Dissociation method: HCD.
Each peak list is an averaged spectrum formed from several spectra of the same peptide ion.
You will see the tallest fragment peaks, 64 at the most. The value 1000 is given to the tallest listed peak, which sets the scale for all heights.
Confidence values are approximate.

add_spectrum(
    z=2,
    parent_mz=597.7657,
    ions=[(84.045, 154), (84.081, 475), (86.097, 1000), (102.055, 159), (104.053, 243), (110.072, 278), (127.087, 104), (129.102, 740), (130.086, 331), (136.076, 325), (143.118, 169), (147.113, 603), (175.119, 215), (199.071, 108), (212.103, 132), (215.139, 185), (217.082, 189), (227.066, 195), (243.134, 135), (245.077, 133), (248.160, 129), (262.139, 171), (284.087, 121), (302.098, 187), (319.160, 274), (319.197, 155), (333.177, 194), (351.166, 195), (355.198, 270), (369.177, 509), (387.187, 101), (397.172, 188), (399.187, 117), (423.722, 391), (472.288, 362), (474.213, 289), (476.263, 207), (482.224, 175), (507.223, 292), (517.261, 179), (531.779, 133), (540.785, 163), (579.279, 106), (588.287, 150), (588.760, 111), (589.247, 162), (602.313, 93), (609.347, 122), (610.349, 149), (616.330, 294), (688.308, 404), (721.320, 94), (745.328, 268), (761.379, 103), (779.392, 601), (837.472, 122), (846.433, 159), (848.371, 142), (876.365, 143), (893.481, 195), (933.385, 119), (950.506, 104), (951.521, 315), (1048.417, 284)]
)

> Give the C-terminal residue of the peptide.
K = lysine.

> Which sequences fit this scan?
1. RAMDVDGMGDK | confident

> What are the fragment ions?
84.081 [imm. K-NH3], 104.053 [imm. M], 129.102 [y1-H2O], 130.086 [y1-NH3], 147.113 [y1], 262.139 [y2], 319.160 [y3], 474.213 [b4], 507.223 [y5], 588.760 [precursor-H2O++], 589.247 [precursor-NH3++], 688.308 [b6], 721.320 [y7], 745.328 [b7], 848.371 [a8], 876.365 [b8], 933.385 [b9], 1048.417 [b10]

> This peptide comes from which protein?
DNA ligase (ligA, P15042), residues 447 to 457.

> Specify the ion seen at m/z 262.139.
What appears at m/z 262.139 is y2, namely the last 2 residues (DK), charge 1+.

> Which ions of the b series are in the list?
b4, b6, b7, b8, b9 and b10.